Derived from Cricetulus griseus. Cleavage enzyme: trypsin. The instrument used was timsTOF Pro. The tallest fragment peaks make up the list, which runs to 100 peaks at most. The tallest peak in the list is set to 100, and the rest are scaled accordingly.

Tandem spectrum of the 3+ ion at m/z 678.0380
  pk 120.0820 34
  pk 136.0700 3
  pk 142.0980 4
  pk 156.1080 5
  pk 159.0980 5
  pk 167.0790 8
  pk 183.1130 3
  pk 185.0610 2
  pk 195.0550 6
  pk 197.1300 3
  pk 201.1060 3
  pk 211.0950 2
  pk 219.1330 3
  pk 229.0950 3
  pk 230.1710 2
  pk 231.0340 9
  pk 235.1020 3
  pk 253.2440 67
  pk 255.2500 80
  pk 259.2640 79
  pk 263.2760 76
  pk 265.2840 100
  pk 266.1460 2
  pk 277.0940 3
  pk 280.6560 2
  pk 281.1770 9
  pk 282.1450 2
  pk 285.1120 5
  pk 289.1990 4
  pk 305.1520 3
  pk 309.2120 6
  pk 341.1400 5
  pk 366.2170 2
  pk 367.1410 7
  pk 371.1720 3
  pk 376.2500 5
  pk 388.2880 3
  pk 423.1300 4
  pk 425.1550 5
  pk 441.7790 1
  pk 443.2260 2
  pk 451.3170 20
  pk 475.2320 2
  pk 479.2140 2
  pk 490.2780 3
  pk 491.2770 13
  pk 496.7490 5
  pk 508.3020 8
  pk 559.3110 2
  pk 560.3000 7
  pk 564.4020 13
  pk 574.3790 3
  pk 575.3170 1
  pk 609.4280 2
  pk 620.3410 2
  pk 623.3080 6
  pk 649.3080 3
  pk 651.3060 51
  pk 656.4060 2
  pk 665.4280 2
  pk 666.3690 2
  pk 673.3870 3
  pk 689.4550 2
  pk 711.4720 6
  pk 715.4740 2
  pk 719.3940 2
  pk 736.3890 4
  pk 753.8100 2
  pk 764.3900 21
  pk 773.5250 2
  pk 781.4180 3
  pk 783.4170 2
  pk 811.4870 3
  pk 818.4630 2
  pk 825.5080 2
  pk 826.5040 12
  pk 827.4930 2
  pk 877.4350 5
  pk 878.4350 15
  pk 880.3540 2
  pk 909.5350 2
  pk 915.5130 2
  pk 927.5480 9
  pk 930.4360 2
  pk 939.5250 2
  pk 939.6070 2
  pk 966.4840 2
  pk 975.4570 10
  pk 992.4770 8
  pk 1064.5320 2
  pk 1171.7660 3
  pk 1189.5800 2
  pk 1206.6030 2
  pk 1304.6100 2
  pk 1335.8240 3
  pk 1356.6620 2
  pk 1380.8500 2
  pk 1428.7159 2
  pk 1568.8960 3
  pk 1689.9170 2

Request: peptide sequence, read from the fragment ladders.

The neutral mass of the precursor (m/z 678.0380, 3+) is 2031.092 Da.

Starting from water plus a proton (19.018), the y series reads from the C-terminus:
y1 451.3170: +432.2992 = K(+304.21)
y2 564.4020: +113.0850 = L/I
y3 711.4720: +147.0700 = F
y4 826.5040: +115.0320 = D
y5 927.5480: +101.0440 = T
From the last y ion to the intact peptide (MH+): 1104.55 = residues not identified by this step

Reading from the N-terminal end, the b series starts at a proton (1.007):
b1 376.2500: +375.2427 = A with the terminal +304.21
b2 491.2770: +115.0270 = D
b3 651.3060: +160.0290 = C(+57.02)
b4 764.3900: +113.0840 = L/I
b5 878.4350: +114.0450 = N
b6 992.4770: +114.0420 = N
b8 1206.6030: +214.1260 = a gap that may be L/I + T (this step gives no order)

Between the cleavages of b 992.4770 and y 927.5480, by the precursor mass: 113.08 = L/I

The peptide (+304.21)-ADC(+57.02)INNITDFLK(+304.21) is the match, with a theoretical mass of 2031.096 Da. Telling L from I takes more than these masses.

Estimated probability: 0.99
Marked peaks: y1 +K(+304.21) = 451.32, y2 +L = 564.40, y3 +F = 711.47, y4 +D = 826.50, y5 +T = 927.55, b1 +(+304.21)-A = 376.25, b2 +D = 491.28, b3 +C(+57.02) = 651.31, b4 +I = 764.39, b5 +N = 878.44, b6 +N = 992.48, b8 +IT = 1206.60, y5-H2O = 909.54, b6-NH3 = 975.46, b8-NH3 = 1189.58, b9-NH3 = 1304.61, a3 = 623.31, int NNIT = 443.23, immonium F = 120.08